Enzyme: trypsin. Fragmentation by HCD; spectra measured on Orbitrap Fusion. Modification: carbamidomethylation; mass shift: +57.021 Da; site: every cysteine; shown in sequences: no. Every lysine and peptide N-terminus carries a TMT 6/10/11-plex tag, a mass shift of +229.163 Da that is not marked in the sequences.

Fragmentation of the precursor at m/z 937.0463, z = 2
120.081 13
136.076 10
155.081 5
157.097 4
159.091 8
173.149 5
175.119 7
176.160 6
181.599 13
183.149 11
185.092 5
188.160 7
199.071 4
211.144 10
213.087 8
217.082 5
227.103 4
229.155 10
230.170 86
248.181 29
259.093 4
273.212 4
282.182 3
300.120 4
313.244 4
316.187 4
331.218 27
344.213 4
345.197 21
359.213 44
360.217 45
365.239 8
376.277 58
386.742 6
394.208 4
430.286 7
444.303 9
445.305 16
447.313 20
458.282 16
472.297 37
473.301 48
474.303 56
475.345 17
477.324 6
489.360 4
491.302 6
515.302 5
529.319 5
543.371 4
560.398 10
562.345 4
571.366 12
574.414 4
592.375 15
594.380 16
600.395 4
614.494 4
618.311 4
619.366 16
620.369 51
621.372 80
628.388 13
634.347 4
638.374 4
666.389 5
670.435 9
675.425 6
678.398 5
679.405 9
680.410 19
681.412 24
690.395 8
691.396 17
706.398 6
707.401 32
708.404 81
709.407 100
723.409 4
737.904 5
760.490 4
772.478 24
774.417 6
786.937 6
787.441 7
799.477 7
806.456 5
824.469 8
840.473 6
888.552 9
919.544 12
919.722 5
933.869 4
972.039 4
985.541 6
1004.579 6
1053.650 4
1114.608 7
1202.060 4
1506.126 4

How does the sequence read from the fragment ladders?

From precursor m/z 937.0463 and charge 2+, the neutral mass comes to 1872.078 Da.

Stepping through the y ions from the C-terminus, beginning from water plus a proton (19.018):
y1 376.277: +357.259 = K(+229.16)
y2 475.345: +99.068 = V
y3 574.414: +99.069 = V
y4 760.490: +186.076 = W
y(n) 888.552: +128.062 = a gap (could be Q, or A + G, in either order)
The gap from the last y ion to the whole peptide (MH+) is 984.53, which corresponds to a gap that this step does not resolve

The b series is read from the N-terminus and starts from a proton (1.007):
b1 345.197: +344.190 = D with the terminal +229.16
b2 458.282: +113.085 = L/I
b3 571.366: +113.084 = L/I
b4 670.435: +99.069 = V
b5 799.477: +129.042 = E
b(n) 985.541: +186.064 = a gap (could be W, or A + D, or E + G, in either order)

Together the steps give DLLVE[186.064 Da][128.062 Da]WVVK, with each open stretch written as its mass. Read L as L or I.

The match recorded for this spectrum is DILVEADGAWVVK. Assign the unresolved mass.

186.064 Da is AD, whose residues add up to 186.064.
128.062 Da is GA, whose residues add up to 128.059.
Total: 1872.076 Da calculated, 1872.078 Da from the precursor.

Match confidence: near certain, 99%
Fragment matches: 159.09 (Imm-W), 230.17 (intact tag), 345.20 (b1), 376.28 (y1), 430.29 (a2), 458.28 (b2), 475.35 (y2), 543.37 (a3), 571.37 (b3), 574.41 (y3), 670.44 (b4), 708.40 (y11^2), 760.49 (y4), 799.48 (b5), 888.55 (y6), 985.54 (b7)